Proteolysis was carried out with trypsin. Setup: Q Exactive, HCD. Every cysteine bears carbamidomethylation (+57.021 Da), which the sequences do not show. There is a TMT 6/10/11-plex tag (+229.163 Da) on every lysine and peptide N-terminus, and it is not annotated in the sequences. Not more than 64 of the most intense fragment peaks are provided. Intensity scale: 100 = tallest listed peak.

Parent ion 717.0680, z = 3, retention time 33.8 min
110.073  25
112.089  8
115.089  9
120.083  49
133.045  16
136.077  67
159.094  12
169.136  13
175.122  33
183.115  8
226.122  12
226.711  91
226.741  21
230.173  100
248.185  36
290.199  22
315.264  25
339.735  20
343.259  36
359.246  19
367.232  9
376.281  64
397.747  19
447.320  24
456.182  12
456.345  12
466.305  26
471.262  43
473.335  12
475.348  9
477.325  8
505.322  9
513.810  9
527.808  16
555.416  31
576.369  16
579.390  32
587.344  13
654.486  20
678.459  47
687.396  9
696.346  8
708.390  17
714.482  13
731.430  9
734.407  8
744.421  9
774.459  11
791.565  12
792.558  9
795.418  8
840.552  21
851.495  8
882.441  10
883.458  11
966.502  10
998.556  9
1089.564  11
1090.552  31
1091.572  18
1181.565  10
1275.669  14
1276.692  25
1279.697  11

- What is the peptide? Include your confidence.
  HVLVILTDM[Oxidation]SSYADALR, probability 99%

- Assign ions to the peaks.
  175.122,y(1) +R
359.246,y(3) +AL
795.418,y(7)
882.441,y(8) +S
367.232,b(1) +H
466.305,b(2) +V
579.390,b(3) +L
290.199,b(3)^2
678.459,b(4) +V
339.735,b(4)^2
1181.565,y(11)-CH4SO
883.458,y(16)-NH3^2
110.073,immonium H
112.089,immonium R-NH3
136.077,immonium Y
230.173,tag ion